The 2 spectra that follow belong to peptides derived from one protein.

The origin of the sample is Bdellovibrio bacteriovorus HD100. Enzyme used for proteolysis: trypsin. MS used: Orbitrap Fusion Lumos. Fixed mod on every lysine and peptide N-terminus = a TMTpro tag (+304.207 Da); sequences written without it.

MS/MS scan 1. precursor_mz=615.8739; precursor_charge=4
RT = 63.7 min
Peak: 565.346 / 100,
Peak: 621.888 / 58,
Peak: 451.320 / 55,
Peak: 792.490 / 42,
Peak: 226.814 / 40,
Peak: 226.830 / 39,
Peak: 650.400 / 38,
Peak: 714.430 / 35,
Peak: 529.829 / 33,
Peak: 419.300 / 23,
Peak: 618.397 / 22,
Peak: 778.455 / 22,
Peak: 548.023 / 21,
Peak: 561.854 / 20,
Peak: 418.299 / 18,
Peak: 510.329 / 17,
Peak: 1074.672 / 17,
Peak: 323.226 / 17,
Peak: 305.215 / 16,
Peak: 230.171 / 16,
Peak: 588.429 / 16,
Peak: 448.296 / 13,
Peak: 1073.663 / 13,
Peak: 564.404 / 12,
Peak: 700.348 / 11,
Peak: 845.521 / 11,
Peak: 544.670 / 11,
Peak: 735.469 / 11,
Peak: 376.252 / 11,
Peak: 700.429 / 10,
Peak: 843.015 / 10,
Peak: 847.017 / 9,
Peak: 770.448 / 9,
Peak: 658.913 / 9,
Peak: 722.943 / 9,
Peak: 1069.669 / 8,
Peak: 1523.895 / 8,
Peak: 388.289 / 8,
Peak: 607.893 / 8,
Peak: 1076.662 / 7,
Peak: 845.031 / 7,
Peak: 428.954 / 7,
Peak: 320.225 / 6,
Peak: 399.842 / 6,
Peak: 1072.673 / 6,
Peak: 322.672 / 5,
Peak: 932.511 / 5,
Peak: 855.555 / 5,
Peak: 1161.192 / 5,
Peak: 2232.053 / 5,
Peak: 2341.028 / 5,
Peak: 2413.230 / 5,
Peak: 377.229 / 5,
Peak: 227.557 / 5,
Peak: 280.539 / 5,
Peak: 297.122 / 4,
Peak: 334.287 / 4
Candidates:
* KASYAIGQQIGGNLK, probability 0.99
Assigned peaks: intact tag at 305.215 | b3++ at 448.296 | y1 at 451.320 | b4++ at 529.829 | y2 at 564.404 | b5++ at 565.346 | b6++ at 621.888 | b7++ at 650.400 | b8++ at 714.430 | y4 at 735.469 | b9++ at 778.455 | y5 at 792.490

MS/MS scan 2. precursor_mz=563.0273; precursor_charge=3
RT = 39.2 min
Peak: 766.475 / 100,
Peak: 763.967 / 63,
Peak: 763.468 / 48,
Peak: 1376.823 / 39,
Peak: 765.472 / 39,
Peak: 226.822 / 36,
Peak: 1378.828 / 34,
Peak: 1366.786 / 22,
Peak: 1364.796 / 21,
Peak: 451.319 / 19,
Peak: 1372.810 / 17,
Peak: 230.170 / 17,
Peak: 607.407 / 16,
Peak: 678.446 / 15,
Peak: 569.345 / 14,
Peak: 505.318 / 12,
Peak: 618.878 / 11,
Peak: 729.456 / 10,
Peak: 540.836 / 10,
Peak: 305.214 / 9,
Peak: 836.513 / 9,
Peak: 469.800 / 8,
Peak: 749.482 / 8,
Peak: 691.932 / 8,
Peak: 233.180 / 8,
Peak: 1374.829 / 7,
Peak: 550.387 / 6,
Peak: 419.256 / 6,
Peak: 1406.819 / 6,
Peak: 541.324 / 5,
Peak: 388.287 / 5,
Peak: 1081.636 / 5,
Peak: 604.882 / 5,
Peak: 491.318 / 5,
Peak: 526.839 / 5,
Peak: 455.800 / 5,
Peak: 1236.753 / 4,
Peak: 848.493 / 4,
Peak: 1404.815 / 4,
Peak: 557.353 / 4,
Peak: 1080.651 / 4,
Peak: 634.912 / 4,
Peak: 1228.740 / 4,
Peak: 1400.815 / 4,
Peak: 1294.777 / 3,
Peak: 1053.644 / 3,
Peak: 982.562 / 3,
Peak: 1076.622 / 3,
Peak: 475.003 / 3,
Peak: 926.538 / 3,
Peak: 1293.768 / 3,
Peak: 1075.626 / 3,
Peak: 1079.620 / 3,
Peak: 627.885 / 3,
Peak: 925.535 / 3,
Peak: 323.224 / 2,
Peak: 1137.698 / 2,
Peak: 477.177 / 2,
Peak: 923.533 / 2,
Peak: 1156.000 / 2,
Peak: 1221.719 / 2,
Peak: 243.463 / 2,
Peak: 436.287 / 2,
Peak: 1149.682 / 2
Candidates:
* NKSAAGVK, probability 0.99
Assigned peaks: intact tag at 305.214 | b1 at 419.256 | y1 at 451.319 | b3++ at 469.800 | b4++ at 505.318 | b5++ at 540.836 | y2 at 550.387 | precursor-NH3+++ at 557.353 | b6++ at 569.345 | y3 at 607.407 | b7++ at 618.878 | y7++ at 634.912 | y4 at 678.446 | y5 at 749.482 | y6 at 836.513 | b7 at 1236.753

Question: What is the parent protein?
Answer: Peptidyl-prolyl cis-trans isomerase (fkpA, Q6MK44).

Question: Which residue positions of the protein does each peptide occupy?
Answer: KASYAIGQQIGGNLK (32-46), NKSAAGVK (109-116).

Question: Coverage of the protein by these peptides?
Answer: Residue count: 23 covered of 231 total (10%).